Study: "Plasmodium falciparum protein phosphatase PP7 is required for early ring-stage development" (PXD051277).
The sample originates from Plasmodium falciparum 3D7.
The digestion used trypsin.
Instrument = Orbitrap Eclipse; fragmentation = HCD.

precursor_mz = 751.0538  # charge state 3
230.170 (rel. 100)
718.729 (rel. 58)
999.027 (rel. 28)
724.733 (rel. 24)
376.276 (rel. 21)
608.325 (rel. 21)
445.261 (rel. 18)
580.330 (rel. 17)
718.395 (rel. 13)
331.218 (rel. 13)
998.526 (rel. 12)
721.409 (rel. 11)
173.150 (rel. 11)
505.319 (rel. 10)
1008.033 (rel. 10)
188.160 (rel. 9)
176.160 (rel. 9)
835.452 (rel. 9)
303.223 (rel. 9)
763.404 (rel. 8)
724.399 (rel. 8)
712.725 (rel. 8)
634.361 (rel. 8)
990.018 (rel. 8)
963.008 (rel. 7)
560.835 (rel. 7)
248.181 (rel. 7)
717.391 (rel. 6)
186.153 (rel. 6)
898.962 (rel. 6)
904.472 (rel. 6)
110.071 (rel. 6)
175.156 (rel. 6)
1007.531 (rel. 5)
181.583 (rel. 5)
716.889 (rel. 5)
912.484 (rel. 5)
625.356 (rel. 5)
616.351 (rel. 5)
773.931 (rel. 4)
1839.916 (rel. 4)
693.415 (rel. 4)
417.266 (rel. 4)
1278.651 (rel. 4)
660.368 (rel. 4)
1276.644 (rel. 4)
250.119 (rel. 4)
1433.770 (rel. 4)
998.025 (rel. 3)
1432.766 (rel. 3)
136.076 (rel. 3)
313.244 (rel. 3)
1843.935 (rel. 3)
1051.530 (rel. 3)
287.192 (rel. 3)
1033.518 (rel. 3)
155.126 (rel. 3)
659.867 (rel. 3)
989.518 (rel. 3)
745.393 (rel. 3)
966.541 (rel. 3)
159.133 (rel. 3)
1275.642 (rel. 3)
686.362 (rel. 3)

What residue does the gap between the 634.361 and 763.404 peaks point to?
The residue mass of glutamate (E) is 129.043, which matches the gap of 129.043.

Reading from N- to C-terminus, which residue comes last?
It is lysine (K).

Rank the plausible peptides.
[TMT6plex]-TNYINS[Phospho]EK[TMT6plex]EEEK[TMT6plex] - confident, 99%

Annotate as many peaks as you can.
ion	m/z
whole tag	230.170
y1	376.276
b3	608.325
b2	445.261
a3	580.330
precursor-H3PO4+++	718.395
b1	331.218
b4	721.409
y2	505.319
b5	835.452
a1	303.223
y4	763.404
y3	634.361
y5++	560.835
y8-H3PO4++ iso1	717.391
b6-H3PO4	904.472
y8-H3PO4++	716.889
y6++	625.356
y3-H2O	616.351
a4	693.415
a2	417.266
y7-H3PO4++ iso1	660.368
y8-H3PO4 iso1	1433.770
y8-H3PO4	1432.766
Imm-Y	136.076
b7-H3PO4	1033.518
y7-H3PO4++	659.867
y4-H2O	745.393

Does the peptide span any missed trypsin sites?
Missed after K8; count 1.

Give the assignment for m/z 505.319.
The signal at m/z 505.319 is annotated y2: the last 2 residues (EK), charge 1+.